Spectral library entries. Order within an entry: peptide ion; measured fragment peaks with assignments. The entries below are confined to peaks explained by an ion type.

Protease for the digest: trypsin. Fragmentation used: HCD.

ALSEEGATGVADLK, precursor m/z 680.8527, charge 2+
129.102 : 45 <y1-H2O>
147.113 : 85 <y1>
157.133 : 687 <a2>
185.128 : 440 <b2>
189.087 : 170 <internal-SE-CO>
199.071 : 56 <internal-SE-H2O>
217.082 : 346 <internal-SE>
254.150 : 114 <b3-H2O>
260.197 : 204 <y2>
272.160 : 481 <b3>
328.114 : 44 <internal-SEE-H2O>
346.124 : 162 <internal-SEE>
375.224 : 119 <y3>
383.192 : 119 <b4-H2O>
446.261 : 232 <y4>
512.235 : 55 <b5-H2O>
545.329 : 55 <y5>
579.785 : 56 <y12-H2O^2>
602.350 : 349 <y6>
703.398 : 452 <y7>
774.435 : 228 <y8>
831.456 : 999 <y9>
942.488 : 150 <y10-H2O>
960.498 : 679 <y10>
1071.527 : 89 <y11-H2O>
1089.543 : 348 <y11>
1158.561 : 92 <y12-H2O>
1176.572 : 801 <y12>
Posterior probability: 99%